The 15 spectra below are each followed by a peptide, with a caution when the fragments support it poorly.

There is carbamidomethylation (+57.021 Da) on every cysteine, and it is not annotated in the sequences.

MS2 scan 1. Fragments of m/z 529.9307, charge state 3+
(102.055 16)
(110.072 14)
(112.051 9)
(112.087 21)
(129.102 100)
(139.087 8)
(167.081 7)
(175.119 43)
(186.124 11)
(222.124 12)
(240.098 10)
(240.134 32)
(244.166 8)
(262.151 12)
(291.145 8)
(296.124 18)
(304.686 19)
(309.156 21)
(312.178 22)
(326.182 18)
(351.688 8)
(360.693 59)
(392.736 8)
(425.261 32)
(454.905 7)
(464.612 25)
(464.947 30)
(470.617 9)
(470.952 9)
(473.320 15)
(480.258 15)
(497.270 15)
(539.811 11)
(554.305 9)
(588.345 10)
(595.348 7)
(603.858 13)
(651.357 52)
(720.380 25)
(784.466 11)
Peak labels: nothing assigned
Leading candidate: none found

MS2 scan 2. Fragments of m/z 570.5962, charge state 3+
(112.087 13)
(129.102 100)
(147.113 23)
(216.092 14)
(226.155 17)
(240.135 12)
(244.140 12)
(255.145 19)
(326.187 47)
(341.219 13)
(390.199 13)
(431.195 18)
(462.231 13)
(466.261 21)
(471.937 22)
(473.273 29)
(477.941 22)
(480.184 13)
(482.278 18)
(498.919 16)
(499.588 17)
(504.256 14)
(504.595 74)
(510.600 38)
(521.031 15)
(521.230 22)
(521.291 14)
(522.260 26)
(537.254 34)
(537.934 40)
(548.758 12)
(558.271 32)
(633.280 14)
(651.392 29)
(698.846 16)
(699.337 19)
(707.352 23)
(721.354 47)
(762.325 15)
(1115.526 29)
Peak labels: nothing assigned
Leading candidate: no confident match

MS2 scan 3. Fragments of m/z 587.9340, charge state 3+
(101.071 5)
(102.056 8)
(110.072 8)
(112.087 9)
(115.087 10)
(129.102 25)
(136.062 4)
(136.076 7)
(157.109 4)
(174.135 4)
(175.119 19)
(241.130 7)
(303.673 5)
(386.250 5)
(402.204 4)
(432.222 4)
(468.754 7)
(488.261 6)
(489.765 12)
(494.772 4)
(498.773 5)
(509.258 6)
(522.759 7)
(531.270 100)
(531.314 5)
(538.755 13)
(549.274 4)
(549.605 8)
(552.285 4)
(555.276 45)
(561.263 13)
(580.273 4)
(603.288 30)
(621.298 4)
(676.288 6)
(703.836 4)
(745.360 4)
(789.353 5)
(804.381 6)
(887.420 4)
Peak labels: nothing assigned
Leading candidate: no peptide assigned

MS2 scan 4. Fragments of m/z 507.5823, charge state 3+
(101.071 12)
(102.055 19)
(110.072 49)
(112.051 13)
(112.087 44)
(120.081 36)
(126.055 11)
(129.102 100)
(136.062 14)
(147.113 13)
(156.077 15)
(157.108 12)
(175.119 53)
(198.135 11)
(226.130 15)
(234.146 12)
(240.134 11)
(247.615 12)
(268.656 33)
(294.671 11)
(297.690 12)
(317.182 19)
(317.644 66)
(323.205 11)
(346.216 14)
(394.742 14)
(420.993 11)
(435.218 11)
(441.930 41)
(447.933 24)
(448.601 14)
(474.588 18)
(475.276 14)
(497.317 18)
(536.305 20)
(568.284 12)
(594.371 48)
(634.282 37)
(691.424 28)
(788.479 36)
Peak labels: nothing assigned
Leading candidate: unidentified

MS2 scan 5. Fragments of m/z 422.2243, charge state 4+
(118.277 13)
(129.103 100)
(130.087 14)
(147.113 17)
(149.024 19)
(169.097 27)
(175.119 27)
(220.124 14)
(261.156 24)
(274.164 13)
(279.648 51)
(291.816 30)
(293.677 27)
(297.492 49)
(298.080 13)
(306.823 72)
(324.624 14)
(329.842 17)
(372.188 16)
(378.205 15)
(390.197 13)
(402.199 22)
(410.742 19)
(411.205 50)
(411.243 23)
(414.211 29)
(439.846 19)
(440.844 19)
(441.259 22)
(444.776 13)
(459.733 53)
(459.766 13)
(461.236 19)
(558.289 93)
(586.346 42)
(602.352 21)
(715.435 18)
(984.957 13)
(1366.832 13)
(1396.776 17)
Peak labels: y1 +K (147.113) | y2 +N (261.156) | y3 +E (390.197) | y4 +A (461.236) | y5 +P (558.289) | y5²⁺ (279.648) | b7²⁺ (411.205) | b8²⁺ +P (459.733) | b8³⁺ (306.823) | y1-H2O (129.103) | y1-NH3 (130.087) | y3-H2O (372.188) | b4-H3PO4 (441.259) | b7-H2O²⁺ (402.199) | b8-H3PO4²⁺ (410.742) | internal-PA (169.097)
Leading candidate: KRSS(+79.97)PKGPPLPAENK
Estimated confidence: likely, 75%
Other contenders: KRS(+79.97)SPKGPPLPAENK, unlikely, 20%

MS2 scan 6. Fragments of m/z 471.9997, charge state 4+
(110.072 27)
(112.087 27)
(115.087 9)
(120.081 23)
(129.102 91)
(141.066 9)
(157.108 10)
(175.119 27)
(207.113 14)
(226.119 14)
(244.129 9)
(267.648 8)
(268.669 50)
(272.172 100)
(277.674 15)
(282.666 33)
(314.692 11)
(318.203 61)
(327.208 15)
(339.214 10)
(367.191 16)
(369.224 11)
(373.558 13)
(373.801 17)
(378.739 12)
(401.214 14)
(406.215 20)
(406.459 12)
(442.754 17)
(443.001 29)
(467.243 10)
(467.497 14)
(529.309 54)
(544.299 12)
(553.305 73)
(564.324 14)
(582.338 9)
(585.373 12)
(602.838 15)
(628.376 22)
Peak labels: nothing assigned
Leading candidate: no reliable match

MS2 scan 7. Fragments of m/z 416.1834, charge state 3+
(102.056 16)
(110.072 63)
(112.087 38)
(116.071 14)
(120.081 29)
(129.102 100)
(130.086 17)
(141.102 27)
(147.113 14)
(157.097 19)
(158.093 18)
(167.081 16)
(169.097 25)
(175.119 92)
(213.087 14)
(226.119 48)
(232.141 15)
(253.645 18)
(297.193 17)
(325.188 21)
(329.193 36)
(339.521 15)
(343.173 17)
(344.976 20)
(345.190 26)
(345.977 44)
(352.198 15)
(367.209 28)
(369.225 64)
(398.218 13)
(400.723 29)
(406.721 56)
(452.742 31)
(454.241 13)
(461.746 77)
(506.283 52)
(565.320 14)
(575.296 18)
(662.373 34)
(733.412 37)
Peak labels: nothing assigned
Leading candidate: unassigned

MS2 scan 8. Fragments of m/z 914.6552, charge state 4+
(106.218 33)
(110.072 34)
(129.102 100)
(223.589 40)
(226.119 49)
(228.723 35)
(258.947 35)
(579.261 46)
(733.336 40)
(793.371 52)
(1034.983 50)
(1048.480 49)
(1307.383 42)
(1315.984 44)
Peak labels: nothing assigned
Leading candidate: unidentified

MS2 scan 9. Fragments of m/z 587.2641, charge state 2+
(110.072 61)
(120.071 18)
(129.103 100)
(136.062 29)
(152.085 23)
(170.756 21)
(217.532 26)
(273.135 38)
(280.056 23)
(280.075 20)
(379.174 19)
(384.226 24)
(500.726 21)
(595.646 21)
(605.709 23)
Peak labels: nothing assigned
Leading candidate: not identified

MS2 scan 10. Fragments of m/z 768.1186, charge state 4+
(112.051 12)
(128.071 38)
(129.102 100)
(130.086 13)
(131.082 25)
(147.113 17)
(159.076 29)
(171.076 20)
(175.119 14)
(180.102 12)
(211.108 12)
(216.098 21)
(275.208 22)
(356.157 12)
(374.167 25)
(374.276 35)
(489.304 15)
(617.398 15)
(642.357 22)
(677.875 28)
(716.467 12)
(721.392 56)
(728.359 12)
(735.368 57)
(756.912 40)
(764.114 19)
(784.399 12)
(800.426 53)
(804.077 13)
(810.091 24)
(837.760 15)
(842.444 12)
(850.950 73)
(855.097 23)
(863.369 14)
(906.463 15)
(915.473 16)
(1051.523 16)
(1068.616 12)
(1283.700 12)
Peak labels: y1 +K (147.113) | y2 +K (275.208) | y3 +V (374.276) | y4 +D (489.304) | y5 +K (617.398) | y6 +V (716.467) | y9 +TNH (1068.616) | y11 +SQ (1283.700) | y11²⁺ (642.357) | y12²⁺ +A (677.875) | y13²⁺ +S (721.392) | y14²⁺ +A (756.912) | y15²⁺ +S (800.426) | y16²⁺ +T (850.950) | y17²⁺ +E (915.473) | y20²⁺ +GNT (1051.523) | y23³⁺ +PTK (810.091) | b2 +AS (159.076) | b4 +NT (374.167) | y1-H2O (129.102) | y1-NH3 (130.086) | y16-NH3²⁺ (842.444) | y17-H2O²⁺ (906.463) | b4-H2O (356.157) | a2 (131.082) | internal-NT (216.098)
Leading candidate: ASNTST(+79.97)PTKGNTETSASASQTNHVKDVKK
Estimated confidence: possible, 60%
Other contenders: ASNTS(+79.97)TPTKGNTETSASASQTNHVKDVKK, unlikely, 20%; ASNTSTPT(+79.97)KGNTETSASASQTNHVKDVKK, unlikely, 15%

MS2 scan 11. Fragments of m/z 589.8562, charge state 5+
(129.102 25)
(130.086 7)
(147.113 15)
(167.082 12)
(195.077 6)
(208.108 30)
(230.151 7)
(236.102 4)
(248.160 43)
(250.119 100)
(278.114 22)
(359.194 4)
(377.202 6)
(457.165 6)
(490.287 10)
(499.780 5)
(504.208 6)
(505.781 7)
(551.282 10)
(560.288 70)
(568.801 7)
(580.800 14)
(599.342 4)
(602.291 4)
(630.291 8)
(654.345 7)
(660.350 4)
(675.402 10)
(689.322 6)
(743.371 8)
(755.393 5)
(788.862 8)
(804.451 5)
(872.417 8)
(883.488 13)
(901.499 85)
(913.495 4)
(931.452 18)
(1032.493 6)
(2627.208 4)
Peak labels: nothing assigned
Leading candidate: unknown

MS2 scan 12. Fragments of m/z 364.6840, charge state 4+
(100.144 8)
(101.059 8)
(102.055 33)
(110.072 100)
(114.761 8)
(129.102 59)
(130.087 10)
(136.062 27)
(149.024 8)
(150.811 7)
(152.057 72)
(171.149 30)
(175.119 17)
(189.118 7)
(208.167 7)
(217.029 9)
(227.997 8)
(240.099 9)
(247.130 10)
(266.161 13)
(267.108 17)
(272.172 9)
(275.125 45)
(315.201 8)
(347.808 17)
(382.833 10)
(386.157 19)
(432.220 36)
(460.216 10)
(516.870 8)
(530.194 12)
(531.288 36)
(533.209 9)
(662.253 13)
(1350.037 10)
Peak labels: nothing assigned
Leading candidate: no reliable match

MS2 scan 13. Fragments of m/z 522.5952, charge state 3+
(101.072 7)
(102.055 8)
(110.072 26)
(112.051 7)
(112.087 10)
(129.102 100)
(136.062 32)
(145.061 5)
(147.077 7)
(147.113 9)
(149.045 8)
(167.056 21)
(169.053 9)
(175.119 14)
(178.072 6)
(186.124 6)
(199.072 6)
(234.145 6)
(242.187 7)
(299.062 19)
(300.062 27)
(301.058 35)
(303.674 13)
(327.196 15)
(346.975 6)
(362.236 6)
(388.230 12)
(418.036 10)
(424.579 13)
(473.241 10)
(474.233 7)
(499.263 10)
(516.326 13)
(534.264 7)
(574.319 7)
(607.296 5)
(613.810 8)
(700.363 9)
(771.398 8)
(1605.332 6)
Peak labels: nothing assigned
Leading candidate: not identified

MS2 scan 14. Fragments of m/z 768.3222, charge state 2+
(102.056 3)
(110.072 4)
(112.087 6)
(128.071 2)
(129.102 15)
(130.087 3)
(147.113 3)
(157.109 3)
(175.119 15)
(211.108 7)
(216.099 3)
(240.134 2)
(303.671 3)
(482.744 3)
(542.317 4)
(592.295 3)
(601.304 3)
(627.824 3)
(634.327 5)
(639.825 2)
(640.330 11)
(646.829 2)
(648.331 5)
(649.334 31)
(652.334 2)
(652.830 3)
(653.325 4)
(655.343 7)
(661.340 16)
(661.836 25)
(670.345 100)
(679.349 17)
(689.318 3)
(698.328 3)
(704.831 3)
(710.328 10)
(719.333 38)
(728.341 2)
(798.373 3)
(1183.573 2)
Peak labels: nothing assigned
Leading candidate: no reliable match

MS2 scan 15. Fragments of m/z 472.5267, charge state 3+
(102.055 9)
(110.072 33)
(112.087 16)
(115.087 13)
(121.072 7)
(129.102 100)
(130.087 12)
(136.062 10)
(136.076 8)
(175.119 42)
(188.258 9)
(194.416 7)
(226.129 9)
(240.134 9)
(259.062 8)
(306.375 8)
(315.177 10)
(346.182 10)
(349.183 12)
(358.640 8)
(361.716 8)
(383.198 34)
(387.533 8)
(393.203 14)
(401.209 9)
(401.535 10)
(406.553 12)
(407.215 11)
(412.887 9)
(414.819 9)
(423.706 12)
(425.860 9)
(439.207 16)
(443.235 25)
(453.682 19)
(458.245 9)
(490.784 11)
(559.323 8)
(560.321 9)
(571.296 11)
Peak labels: nothing assigned
Leading candidate: no peptide assigned

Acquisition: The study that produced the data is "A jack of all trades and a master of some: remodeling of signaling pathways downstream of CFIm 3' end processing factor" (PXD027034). Sample source (organism): Homo sapiens. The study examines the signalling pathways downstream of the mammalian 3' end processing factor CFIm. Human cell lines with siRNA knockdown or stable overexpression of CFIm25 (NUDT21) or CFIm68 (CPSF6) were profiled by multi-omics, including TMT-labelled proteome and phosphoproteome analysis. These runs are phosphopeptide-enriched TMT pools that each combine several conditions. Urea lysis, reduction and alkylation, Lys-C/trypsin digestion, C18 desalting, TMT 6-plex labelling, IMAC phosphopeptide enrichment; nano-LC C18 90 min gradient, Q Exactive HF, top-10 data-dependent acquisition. Analysis was carried out on Q Exactive HF.